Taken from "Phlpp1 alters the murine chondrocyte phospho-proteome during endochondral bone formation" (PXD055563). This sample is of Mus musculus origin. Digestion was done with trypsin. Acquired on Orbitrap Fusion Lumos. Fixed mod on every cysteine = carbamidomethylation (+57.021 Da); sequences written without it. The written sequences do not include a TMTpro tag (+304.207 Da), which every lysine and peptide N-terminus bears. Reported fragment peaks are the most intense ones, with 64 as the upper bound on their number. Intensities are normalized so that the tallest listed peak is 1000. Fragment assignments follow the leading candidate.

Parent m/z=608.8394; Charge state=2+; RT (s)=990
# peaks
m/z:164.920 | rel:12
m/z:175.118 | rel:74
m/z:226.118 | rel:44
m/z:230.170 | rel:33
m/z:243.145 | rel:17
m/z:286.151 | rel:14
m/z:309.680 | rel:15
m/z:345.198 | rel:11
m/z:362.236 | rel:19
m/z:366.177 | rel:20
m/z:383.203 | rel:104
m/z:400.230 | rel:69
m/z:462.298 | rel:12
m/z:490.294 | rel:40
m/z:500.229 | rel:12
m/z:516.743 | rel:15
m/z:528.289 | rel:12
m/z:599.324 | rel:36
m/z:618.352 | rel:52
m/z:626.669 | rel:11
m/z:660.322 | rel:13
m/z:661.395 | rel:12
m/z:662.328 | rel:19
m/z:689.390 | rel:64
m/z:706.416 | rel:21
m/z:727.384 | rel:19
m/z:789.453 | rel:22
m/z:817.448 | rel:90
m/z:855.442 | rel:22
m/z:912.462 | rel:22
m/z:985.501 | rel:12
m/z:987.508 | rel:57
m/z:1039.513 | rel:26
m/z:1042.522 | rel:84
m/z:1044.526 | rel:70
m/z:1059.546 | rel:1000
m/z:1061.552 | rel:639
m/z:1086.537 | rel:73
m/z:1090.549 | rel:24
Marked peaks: 175.118 (y1 +R), 400.230 (y3 +PQ), 528.289 (y4 +Q), 599.324 (y5 +A), 727.384 (y6 +Q), 855.442 (y7 +Q), 362.236 (b1 +G), 490.294 (b2 +Q), 618.352 (b3 +Q), 689.390 (b4 +A), 817.448 (b5 +Q), 286.151 (y2-NH3), 383.203 (y3-NH3), 462.298 (a2), 661.395 (a4), 789.453 (a5)
Top candidate: GQQAQPQR (0.99)
Modifications: only the fixed ones
Molecular formula: C44[13C]7H86N16[15N]2O16
Mass error: -0.2 ppm
Matched intensity: 23%
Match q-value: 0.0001
Measured neutral mass: 1215.664 Da
Order taken from the database: P6-Q7